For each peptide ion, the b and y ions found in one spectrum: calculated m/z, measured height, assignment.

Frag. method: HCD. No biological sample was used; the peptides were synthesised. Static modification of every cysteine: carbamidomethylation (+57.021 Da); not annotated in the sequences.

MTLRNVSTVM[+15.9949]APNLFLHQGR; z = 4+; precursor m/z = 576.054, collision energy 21
233.095   43 [b(2)]
358.200   71 [b(6)++]
361.202   48 [y(9)+++]
401.716   74 [b(7)++]
433.892   86 [y(11)+++]
452.239   65 [b(8)++]
466.915   149 [y(12)+++]
492.772   136 [y(8)++]
497.258   43 [y(4)]
500.598   69 [y(13)+++]
501.774   58 [b(9)++]
502.281   33 [b(4)]
541.299   434 [y(9)++]
575.291   135 [b(10)++]
610.810   71 [b(11)++]
650.335   999 [y(11)++]
690.374   143 [y(18)+++]
690.692   124 [b(18)+++]
699.869   177 [y(12)++]
715.392   92 [b(6)]
724.057   132 [y(19)+++]
750.393   196 [y(13)++]
793.909   60 [y(14)++]
802.424   59 [b(7)]
903.472   175 [b(8)]
1002.540   40 [b(9)]

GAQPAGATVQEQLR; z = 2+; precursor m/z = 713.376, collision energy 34
129.066   287 [b(2)]
175.119   122 [y(1)]
257.124   172 [b(3)]
288.203   49 [y(2)]
354.177   61 [b(4)]
416.262   117 [y(3)]
425.214   34 [b(5)]
437.243   3 [y(7)++]
472.762   3 [y(8)++]
482.236   15 [b(6)]
501.272   2 [y(9)++]
536.791   8 [y(10)++]
545.304   112 [y(4)]
553.273   22 [b(7)]
585.317   291 [y(11)++]
654.321   5 [b(8)]
673.363   250 [y(5)]
753.389   3 [b(9)]
772.431   194 [y(6)]
873.479   355 [y(7)]
944.516   135 [y(8)]
1001.537   517 [y(9)]
1072.575   303 [y(10)]
1169.627   999 [y(11)]

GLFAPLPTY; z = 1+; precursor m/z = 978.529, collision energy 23
171.113   4 [b(2)]
182.081   1 [y(1)]
283.129   6 [y(2)]
318.181   105 [b(3)]
380.182   701 [y(3)]
389.218   238 [b(4)]
486.271   145 [b(5)]
493.266   15 [y(4)]
590.318   999 [y(5)]
599.355   870 [b(6)]
661.356   181 [y(6)]
696.408   27 [b(7)]
797.456   69 [b(8)]
808.424   47 [y(7)]
921.508   1 [y(8)]

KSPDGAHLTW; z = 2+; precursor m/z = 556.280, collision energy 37
205.097   879 [y(1)]
216.134   401 [b(2)]
306.145   999 [y(2)]
347.169   792 [b(7)++]
403.711   161 [b(8)++]
448.717   174 [y(8)++]
454.235   149 [b(9)++]
556.273   687 [b(6)]
556.288   687 [y(4)]
627.325   39 [y(5)]
684.346   194 [y(6)]
693.331   865 [b(7)]
799.373   166 [y(7)]
806.416   216 [b(8)]
896.426   615 [y(8)]
907.463   78 [b(9)]
983.458   232 [y(9)]

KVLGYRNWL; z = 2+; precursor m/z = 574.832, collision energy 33
132.102   14 [y(1)]
228.171   60 [b(2)]
341.255   30 [b(3)]
509.285   20 [b(8)++]
588.325   25 [y(4)]
751.389   51 [y(5)]
808.410   425 [y(6)]
831.484   19 [b(7)]
921.494   999 [y(7)]
1020.562   399 [y(8)]

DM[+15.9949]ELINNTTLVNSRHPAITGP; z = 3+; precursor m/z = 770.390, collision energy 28
116.071   208 [y(1)]
173.092   266 [y(2)]
263.070   752 [b(2)]
274.140   107 [y(3)]
392.112   999 [b(3)]
505.196   422 [b(4)]
525.278   49 [y(10)++]
555.314   233 [y(6)]
618.280   59 [b(5)]
692.373   33 [y(7)]
732.402   100 [y(14)++]
789.423   127 [y(15)++]
846.445   583 [y(16)++]
902.987   511 [y(17)++]
926.455   46 [b(16)++]
935.506   91 [y(9)]
959.529   231 [y(18)++]
1018.515   45 [b(18)++]
1024.050   262 [y(19)++]
1049.549   171 [y(10)]
1148.617   167 [y(11)]
1261.701   101 [y(12)]
1362.749   68 [y(13)]

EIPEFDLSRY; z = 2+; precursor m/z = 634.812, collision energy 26
182.081   2 [y(1)]
243.134   38 [b(2)]
338.182   4 [y(2)]
340.187   1 [b(3)]
400.701   1 [y(6)++]
425.214   14 [y(3)]
465.222   1 [y(7)++]
469.229   1 [b(4)]
513.748   999 [y(8)++]
538.298   20 [y(4)]
544.275   1 [b(9)++]
570.290   6 [y(9)++]
616.298   2 [b(5)]
653.325   33 [y(5)]
800.394   77 [y(6)]
929.436   27 [y(7)]
1026.489   166 [y(8)]
1087.542   1 [b(9)]

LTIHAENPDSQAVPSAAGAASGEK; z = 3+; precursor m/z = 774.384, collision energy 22
147.113   4 [y(1)]
215.139   4 [b(2)]
276.155   1 [y(2)]
333.177   6 [y(3)]
333.184   6 [b(6)++]
390.206   1 [b(7)++]
420.209   10 [y(4)]
438.732   3 [b(8)++]
465.282   6 [b(4)]
473.235   639 [y(11)++]
491.246   12 [y(5)]
496.246   40 [b(9)++]
522.770   75 [y(12)++]
536.319   5 [b(5)]
539.762   40 [b(10)++]
558.288   2 [y(13)++]
562.283   8 [y(6)]
603.791   242 [b(11)++]
619.305   51 [y(7)]
639.310   999 [b(12)++]
665.362   16 [b(6)]
665.833   11 [y(15)++]
688.844   367 [b(13)++]
690.342   45 [y(8)]
737.370   9 [b(14)++]
761.379   28 [y(9)]
771.873   9 [y(17)++]
779.405   57 [b(7)]
780.886   2 [b(15)++]
816.405   6 [b(16)++]
848.411   25 [y(10)]
851.923   7 [b(17)++]
876.457   2 [b(8)]
880.434   3 [b(18)++]
945.464   950 [y(11)]
951.471   3 [b(20)++]
991.484   23 [b(9)]
1044.532   50 [y(12)]
1078.516   15 [b(10)]
1115.569   20 [y(13)]
1206.575   11 [b(11)]
1243.628   2 [y(14)]
1277.612   62 [b(12)]
1330.660   1 [y(15)]
1376.680   104 [b(13)]

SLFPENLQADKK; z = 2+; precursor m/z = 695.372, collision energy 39
147.113   286 [y(1)]
201.123   999 [b(2)]
275.208   506 [y(2)]
390.235   178 [y(3)]
461.272   277 [y(4)]
521.780   393 [y(9)++]
589.330   202 [y(5)]
702.414   197 [y(6)]
816.457   382 [y(7)]
945.500   350 [y(8)]
1042.553   752 [y(9)]
1189.621   39 [y(10)]

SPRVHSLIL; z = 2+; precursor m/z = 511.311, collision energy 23
132.102   13 [y(1)]
245.186   140 [y(2)]
289.164   7 [b(5)++]
332.680   87 [b(6)++]
341.193   5 [b(3)]
358.270   7 [y(3)]
389.222   584 [b(7)++]
440.262   9 [b(4)]
445.302   11 [y(4)]
445.764   999 [b(8)++]
467.795   3 [y(8)++]
577.320   71 [b(5)]
582.361   11 [y(5)]
664.353   41 [b(6)]
777.437   230 [b(7)]
890.521   20 [b(8)]

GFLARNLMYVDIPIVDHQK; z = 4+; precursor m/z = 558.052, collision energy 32
147.113   22 [y(1)]
205.097   124 [b(2)]
273.163   30 [b(5)++]
275.171   39 [y(2)]
313.666   7 [y(5)++]
318.181   23 [b(3)]
330.185   13 [b(6)++]
370.208   4 [y(6)++]
386.727   43 [b(7)++]
412.230   146 [y(3)]
418.735   563 [y(7)++]
452.247   14 [b(8)++]
475.277   54 [y(8)++]
527.257   112 [y(4)]
532.790   39 [y(9)++]
533.779   15 [b(9)++]
545.319   35 [b(5)]
562.296   64 [y(14)+++]
582.325   43 [y(10)++]
626.326   260 [y(5)]
640.826   7 [b(11)++]
659.362   157 [b(6)]
663.856   52 [y(11)++]
697.368   20 [b(12)++]
739.410   119 [y(6)]
772.446   237 [b(7)]
836.462   999 [y(7)]
903.487   151 [b(8)]
949.547   56 [y(8)]
1064.573   122 [y(9)]
1066.550   58 [b(9)]
1163.642   16 [y(10)]
1280.646   22 [b(11)]

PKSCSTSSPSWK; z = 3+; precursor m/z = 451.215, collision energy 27
147.113   124 [y(1)]
157.097   51 [b(3)++]
226.155   103 [b(2)]
259.142   364 [y(4)++]
280.628   33 [b(5)++]
302.658   75 [y(5)++]
313.187   32 [b(3)]
331.152   63 [b(6)++]
333.192   147 [y(2)]
374.668   28 [b(7)++]
418.184   48 [b(8)++]
420.224   128 [y(3)]
473.218   25 [b(4)]
517.277   999 [y(4)]
560.250   106 [b(5)]
604.309   431 [y(5)]
627.793   55 [y(11)++]
661.297   120 [b(6)]
691.341   749 [y(6)]
748.329   70 [b(7)]
792.389   107 [y(7)]
835.361   39 [b(8)]
879.421   34 [y(8)]